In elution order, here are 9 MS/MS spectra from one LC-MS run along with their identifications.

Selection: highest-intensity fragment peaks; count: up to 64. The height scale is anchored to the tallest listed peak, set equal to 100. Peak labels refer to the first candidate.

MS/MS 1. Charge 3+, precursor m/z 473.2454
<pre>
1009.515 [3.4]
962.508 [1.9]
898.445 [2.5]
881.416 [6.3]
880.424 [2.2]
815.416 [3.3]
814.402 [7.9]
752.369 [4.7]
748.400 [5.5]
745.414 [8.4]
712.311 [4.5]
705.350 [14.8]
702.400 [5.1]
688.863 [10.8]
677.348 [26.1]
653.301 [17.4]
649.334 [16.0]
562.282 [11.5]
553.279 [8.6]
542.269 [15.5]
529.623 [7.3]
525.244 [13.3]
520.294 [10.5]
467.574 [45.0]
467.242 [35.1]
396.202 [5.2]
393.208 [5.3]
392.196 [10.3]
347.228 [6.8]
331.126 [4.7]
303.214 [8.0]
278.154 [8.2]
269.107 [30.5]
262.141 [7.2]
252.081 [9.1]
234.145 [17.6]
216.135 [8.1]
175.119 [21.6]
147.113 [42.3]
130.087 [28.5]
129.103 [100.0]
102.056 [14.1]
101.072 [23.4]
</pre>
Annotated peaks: 147.113 y1 +K | 278.154 y2 +M | 392.196 y3 +N | 520.294 y4 +K | 649.334 y5 +E | 748.400 y6 +V | 542.269 b4 | 898.445 b7 +QVE | 129.103 y1-H2O | 130.087 y1-NH3 | 396.202 b3-NH3 | 525.244 b4-NH3 | 653.301 b5-NH3 | 752.369 b6-NH3 | 880.424 b7-H2O | 881.416 b7-NH3 | 1009.515 b8-NH3 | 562.282 b9-NH3^2 | 101.072 a1 | 467.242 p-H2O^3 | 467.574 p-NH3^3 | 102.056 imm(E)
Interpretation: QQREQVEKNMK - 0.99
Chemical formula: C57H100N20O20S | Explained intensity: 66% | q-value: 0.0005 | Source protein: Splicing factor, proline- and glutamine-rich (Sfpq, Q8VIJ6) | Order taken from the database: Q1-E4
Probable second peptide in the scan: MHNSEISK (2+), giving 234.145 y2 | 269.107 b2 | 347.228 y3 | 677.348 y6 | 712.311 b6 | 814.402 y7

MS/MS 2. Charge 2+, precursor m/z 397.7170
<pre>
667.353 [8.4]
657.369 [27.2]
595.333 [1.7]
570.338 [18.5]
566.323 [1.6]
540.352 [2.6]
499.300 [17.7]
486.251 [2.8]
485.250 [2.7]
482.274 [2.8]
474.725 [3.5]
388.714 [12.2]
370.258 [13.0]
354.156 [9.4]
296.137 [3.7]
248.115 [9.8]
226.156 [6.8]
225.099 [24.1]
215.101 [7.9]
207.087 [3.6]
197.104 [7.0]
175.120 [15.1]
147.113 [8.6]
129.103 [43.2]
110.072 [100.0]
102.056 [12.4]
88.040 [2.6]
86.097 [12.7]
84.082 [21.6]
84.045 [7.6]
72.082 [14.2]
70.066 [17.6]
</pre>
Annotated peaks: 175.120 y1 +R | 499.300 y5 | 570.338 y6 +A | 657.369 y7 +S | 225.099 b2 +HS | 296.137 b3 +A | 482.274 y5-NH3 | 207.087 b2-H2O | 197.104 a2 | 388.714 p-H2O^2 | 70.066 imm(P) | 72.082 imm(V) | 110.072 imm(H)
Interpretation: HSAPGVAR - 0.98
Chemical formula: C33H55N13O10 | Explained intensity: 60% | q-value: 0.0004 | Source protein: Fibrosin-like 1 (Fbrsl1, A0A571BFB2) | Order taken from the database: P4-A7

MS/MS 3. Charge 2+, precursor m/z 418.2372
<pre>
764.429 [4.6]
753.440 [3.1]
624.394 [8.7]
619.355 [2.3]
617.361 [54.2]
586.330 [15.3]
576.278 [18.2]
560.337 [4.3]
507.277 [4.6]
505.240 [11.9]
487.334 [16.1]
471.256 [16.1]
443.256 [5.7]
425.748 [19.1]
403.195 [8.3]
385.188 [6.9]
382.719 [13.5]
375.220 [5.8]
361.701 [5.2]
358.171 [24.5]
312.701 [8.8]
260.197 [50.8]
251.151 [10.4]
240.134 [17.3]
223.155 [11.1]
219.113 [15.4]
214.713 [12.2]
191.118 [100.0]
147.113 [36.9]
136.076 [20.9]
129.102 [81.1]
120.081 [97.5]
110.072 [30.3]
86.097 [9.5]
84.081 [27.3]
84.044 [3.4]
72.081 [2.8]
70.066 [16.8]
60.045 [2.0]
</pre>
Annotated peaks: 147.113 y1 +K | 260.197 y2 +I | 375.220 y3 +D | 560.337 y5 +GK | 617.361 y6 +G | 764.429 y7 +F | 382.719 y7^2 | 219.113 b2 +AF | 576.278 b6 | 129.102 y1-H2O | 191.118 a2 | 358.171 int(GGKD) | 84.081 imm(K-NH3) | 86.097 imm(L/I) | 120.081 imm(F)
Interpretation: AFGGKDIK - 0.99
Chemical formula: C38H62N10O11 | Explained intensity: 68% | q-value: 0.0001 | Source protein: Cleavage and polyadenylation specificity factor subunit 2 (Cpsf2, O35218) | Order taken from the database: G4-K5

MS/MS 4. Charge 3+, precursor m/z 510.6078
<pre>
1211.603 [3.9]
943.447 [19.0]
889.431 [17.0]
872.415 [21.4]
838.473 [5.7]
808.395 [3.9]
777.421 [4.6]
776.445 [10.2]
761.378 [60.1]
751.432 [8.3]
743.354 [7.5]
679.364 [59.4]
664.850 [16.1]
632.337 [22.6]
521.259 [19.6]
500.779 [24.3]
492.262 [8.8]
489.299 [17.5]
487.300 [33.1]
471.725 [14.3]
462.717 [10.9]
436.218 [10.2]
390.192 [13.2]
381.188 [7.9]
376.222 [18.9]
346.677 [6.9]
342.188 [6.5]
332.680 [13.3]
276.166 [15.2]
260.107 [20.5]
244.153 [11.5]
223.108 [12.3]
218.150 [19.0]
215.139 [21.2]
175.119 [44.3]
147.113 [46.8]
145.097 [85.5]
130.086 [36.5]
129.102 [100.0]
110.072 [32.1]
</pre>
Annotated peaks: 147.113 y1 +K | 218.150 y2 +A | 145.097 y3^2 +A | 376.222 y4 +S | 489.299 y5 +L | 751.432 y7 +YV | 838.473 y8 +S | 679.364 y12^2 | 346.677 b6^2 | 390.192 b7^2 +S | 471.725 b8^2 +Y | 521.259 b9^2 +V | 129.102 y1-H2O | 130.086 y1-NH3 | 381.188 b7-H2O^2 | 462.717 b8-H2O^2 | 110.072 imm(H)
Interpretation: TAPREHSYVLSAAK - 0.99
Chemical formula: C67H108N20O21 | Explained intensity: 55% | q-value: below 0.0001 | Order taken from the database: T1-A2, P3-H6

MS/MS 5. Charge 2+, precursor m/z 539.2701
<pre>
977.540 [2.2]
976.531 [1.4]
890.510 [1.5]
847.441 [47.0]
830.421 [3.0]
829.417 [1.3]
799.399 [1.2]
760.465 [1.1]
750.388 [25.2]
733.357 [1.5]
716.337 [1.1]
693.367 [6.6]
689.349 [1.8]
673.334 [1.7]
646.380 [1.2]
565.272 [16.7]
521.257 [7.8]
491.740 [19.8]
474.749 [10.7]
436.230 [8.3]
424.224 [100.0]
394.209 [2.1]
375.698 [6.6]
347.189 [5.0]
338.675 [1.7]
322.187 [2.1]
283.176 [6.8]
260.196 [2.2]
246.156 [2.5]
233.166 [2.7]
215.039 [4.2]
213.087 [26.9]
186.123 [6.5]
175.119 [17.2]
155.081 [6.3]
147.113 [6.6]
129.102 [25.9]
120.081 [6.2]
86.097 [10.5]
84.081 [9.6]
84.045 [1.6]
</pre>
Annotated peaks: 175.119 y1 +R | 322.187 y2 +F | 436.230 y3 +N | 565.272 y4 +E | 693.367 y5 +K | 347.189 y5^2 | 750.388 y6 +G | 375.698 y6^2 | 847.441 y7 +P | 424.224 y7^2 | 474.749 y8^2 +T | 338.675 y5-NH3^2 | 733.357 y6-NH3 | 830.421 y7-NH3 | 213.087 b2-H2O | 155.081 int(PG) | 186.123 int(GK) | 283.176 int(PGK) | 673.334 int(PGKENF) | 84.045 imm(E-H2O) | 84.081 imm(K-NH3) | 120.081 imm(F)
Interpretation: (+42.01)-STPGKENFR - 0.99
Chemical formula: C46H72N14O16 | Explained intensity: 77% | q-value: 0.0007 | Source protein: Importin subunit alpha-5 (Kpna1, Q60960) | Order taken from the database: none

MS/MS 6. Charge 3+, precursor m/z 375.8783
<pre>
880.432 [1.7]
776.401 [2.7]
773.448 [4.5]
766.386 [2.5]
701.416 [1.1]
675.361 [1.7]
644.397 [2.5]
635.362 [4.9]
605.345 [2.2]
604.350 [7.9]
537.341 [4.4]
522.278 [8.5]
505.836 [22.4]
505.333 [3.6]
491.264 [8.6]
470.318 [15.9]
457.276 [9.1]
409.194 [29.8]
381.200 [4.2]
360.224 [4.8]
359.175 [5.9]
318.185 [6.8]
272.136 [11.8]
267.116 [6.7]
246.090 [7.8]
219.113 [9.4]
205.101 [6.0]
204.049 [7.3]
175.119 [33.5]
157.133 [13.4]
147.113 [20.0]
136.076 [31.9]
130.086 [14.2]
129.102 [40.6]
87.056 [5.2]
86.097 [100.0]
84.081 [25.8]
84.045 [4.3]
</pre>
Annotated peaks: 147.113 y1 +K | 360.224 y3 +NV | 491.264 y4 +M | 604.350 y5 +L | 272.136 b2 +RD | 409.194 b3 +H | 205.101 b3^2 | 522.278 b4 +L | 635.362 b5 +L | 318.185 b5^2 | 129.102 y1-H2O | 130.086 y1-NH3 | 381.200 a3 | 246.090 int(MN) | 359.175 int(LMN) | 84.081 imm(K-NH3) | 86.097 imm(L/I) | 87.056 imm(N)
Interpretation: RDHLLMNVK - 0.99
Chemical formula: C48H84N16O13S | Explained intensity: 63% | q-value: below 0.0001 | Source protein: Arginine-glutamic acid dipeptide repeats protein (Rere, Q80TZ9) | Order taken from the database: R1-D2, N7-V8

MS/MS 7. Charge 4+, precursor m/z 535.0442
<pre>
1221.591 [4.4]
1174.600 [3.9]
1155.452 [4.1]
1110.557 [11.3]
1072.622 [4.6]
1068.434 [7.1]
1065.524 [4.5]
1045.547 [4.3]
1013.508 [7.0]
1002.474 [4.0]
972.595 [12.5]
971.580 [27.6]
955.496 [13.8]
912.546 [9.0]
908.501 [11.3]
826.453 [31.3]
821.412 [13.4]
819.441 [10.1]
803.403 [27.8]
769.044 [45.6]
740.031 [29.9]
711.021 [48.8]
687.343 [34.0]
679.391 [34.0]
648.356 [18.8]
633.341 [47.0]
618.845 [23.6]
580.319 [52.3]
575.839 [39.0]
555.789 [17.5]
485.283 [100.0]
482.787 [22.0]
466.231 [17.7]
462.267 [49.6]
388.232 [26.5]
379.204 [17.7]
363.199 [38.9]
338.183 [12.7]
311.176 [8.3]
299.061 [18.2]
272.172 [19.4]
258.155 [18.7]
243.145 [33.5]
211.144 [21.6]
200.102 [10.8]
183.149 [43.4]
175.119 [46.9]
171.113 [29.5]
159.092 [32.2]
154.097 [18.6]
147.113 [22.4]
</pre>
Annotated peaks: 147.113 y1 +K | 648.356 y5 | 971.580 y8 +PLL | 1072.622 y9 +T | 338.183 b3 +SIH | 633.341 b6 +PPT | 821.412 b8 +ST | 1065.524 b10 +FP | 803.403 b8-H2O
Interpretation: SIHPPTSTFPTPLLHVHQK - 0.90
Chemical formula: C99H153N27O26 | Explained intensity: 15% | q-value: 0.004 | Source protein: Germinal-center associated nuclear protein (Mcm3ap, Q9WUU9) | Order taken from the database: S1-H3, P4-T6, S7-T8, F9-P10, P12-L14, H15-Q18

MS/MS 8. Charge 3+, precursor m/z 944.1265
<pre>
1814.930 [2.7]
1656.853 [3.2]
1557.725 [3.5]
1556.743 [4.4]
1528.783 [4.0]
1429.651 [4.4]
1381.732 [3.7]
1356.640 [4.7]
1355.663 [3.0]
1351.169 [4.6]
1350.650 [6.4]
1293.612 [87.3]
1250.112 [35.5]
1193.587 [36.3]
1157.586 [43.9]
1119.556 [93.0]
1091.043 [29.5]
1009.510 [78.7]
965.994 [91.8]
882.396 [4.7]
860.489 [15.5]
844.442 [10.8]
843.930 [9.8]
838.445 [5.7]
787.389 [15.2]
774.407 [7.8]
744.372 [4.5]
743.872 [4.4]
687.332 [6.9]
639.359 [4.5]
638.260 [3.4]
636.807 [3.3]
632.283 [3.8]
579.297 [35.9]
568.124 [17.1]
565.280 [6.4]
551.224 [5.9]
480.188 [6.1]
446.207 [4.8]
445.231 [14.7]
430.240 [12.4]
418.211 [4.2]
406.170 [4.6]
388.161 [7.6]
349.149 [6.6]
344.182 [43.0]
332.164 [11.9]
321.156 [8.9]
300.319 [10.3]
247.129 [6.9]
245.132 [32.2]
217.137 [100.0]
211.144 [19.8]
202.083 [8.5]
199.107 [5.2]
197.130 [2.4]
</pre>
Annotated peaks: 430.240 y4 | 1157.586 y11 | 579.297 y11^2 | 636.807 y12^2 +D | 687.332 y13^2 +T | 743.872 y14^2 +I | 787.389 y15^2 +S | 843.930 y16^2 +L | 965.994 y18^2 +PF | 1009.510 y19^2 +S | 1091.043 y20^2 +Y | 1119.556 y21^2 +G | 1250.112 y24^2 +GGF | 1293.612 y25^2 +S | 245.132 b2 +ML | 332.164 b3 +S | 446.207 b5 +GG | 838.445 y8-NH3 | 1355.663 y13-H2O | 1356.640 y13-NH3 | 1556.743 y15-NH3 | 632.283 b7-H2O | 217.137 a2 | 418.211 a5 | 202.083 int(SGG) | 349.149 int(SGGF) | 744.372 y14^2+i
Interpretation: MLSGGFGYSPFLSITDGNMPATRPASR - 0.99
Chemical formula: C124H192N34O38S2 | Explained intensity: 73% | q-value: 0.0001 | Source protein: Myeloid leukemia factor 2 (Mlf2, Q99KX1) | Order taken from the database: M1-L2, P10-F11, G17-R23, P24-R27

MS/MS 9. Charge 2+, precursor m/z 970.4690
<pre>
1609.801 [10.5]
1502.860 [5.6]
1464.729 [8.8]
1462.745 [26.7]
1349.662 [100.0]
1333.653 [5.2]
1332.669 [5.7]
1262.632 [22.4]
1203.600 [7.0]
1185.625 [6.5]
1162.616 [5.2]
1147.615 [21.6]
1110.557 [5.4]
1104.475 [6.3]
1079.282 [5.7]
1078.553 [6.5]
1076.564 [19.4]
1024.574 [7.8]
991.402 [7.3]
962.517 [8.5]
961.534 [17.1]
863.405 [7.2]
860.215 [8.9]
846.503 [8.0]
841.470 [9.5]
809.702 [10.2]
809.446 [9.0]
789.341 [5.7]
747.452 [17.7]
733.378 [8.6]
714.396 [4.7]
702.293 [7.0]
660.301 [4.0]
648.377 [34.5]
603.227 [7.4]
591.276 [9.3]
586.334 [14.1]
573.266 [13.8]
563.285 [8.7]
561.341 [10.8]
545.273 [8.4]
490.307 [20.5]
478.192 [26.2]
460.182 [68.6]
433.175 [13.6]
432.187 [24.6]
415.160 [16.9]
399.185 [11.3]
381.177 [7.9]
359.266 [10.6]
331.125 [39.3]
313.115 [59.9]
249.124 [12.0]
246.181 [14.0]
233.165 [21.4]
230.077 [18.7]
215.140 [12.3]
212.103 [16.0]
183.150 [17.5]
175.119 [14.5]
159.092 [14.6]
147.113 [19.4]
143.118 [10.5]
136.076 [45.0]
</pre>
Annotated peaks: 147.113 y1 +K | 246.181 y2 +V | 359.266 y3 +I | 490.307 y4 +M | 561.341 y5 +A | 648.377 y6 +S | 747.452 y7 +V | 846.503 y8 +V | 961.534 y9 +D | 1076.564 y10 +D | 1147.615 y11 +A | 1262.632 y12 +D | 1349.662 y13 +S | 1462.745 y14 +I | 1609.801 y15 +F | 230.077 b3 +DGG | 331.125 b4 +T | 478.192 b5 +F | 591.276 b6 +I | 313.115 b4-H2O | 460.182 b5-H2O | 573.266 b6-H2O | 660.301 b7-H2O | 563.285 a6 | 249.124 int(TF)
Interpretation: DGGTFISDADDVVSAMIVK - 0.99
Chemical formula: C83H134N20O31S | Explained intensity: 59% | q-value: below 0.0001 | Source protein: Protein IWS1 homolog (Iws1, Q8C1D8) | Order taken from the database: D1-G3

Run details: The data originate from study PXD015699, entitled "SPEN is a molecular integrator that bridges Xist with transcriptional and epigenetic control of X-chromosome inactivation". Species sampled: Mus musculus. Conditions of this sample: material: nuclear extract; extract: GFP-trap immunoprecipitate. For digestion, trypsin was used. Instrument: Q Exactive HF-X, HCD.